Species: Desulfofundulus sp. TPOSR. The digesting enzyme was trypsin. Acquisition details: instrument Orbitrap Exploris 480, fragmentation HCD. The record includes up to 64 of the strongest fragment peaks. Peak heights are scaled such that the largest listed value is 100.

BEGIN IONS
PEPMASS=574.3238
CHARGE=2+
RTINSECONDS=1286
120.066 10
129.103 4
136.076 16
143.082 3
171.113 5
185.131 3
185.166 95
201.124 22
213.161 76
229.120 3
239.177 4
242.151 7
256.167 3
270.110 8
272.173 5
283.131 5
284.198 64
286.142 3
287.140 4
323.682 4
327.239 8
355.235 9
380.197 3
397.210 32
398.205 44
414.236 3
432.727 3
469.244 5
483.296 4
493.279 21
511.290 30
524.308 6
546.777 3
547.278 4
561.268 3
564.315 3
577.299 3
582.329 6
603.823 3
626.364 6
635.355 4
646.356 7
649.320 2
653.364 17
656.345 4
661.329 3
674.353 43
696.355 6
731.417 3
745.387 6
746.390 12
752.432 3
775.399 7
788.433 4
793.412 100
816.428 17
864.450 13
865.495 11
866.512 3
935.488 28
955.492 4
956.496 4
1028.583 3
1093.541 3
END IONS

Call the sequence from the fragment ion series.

The precursor ion (m/z 574.3238, charge 2+) has a neutral mass of 1146.633 Da.

y ions, from the C-terminus, starting at water plus a proton (19.018):
y1 120.066: +101.048 = T
y2 283.131: +163.065 = Y
y4 524.308: +241.177 = a gap that fits K + L/I (order open)
y6 696.355: +172.047 = a gap that fits D + G (order open)
y7 793.412: +97.057 = P
y8 864.450: +71.038 = A
y9 935.488: +71.038 = A
Remaining mass between the last y ion and MH+: 212.15 = a gap that fits L/I + V (order open)

In the b series, reading runs from the N-terminus and begins at a proton (1.007):
b2 213.161: +212.154 = a gap that fits L/I + V (order open)
b3 284.198: +71.037 = A
b4 355.235: +71.037 = A
b(n) 752.432: +397.197 = an unassigned stretch
b(n) 1028.583: +276.151 = a gap that fits L/I + Y (order open)
Delta (MH+ - H2O - last b): 101.05 = T

Between the cleavages of b 752.432 and y 524.308, by the precursor mass: 128.09 = K
Between the cleavages of b 752.432 and y 283.131, by the precursor mass: 113.08 = L/I

The steps fix [212.154]AAP[172.047]KLYT, where a mass stands for residues that they leave open. Read L as L or I.

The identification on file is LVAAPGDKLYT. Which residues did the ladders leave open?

Gap 212.154 -> LV (212.152)
Gap 172.047 -> GD (172.048)
Its calculated mass is 1146.628 Da, and the precursor gives 1146.633.

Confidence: 0.99
Interpreted peaks: 120.066 -> y1; 136.076 -> immonium Y; 143.082 -> int(AA); 171.113 -> int(VA); 185.166 -> a2; 213.161 -> b2; 242.151 -> int(VAA); 270.110 -> int(PGD); 283.131 -> y2; 284.198 -> b3; 327.239 -> a4; 355.235 -> b4; 397.210 -> y7 2+; 398.205 -> int(PGDK); 414.236 -> int(GDKL); 432.727 -> y8 2+; 511.290 -> int(PGDKL); 524.308 -> y4; 674.353 -> int(PGDKLY); 696.355 -> y6; 752.432 -> b8; 775.399 -> y7-H2O; 793.412 -> y7; 864.450 -> y8; 935.488 -> y9; 1028.583 -> b10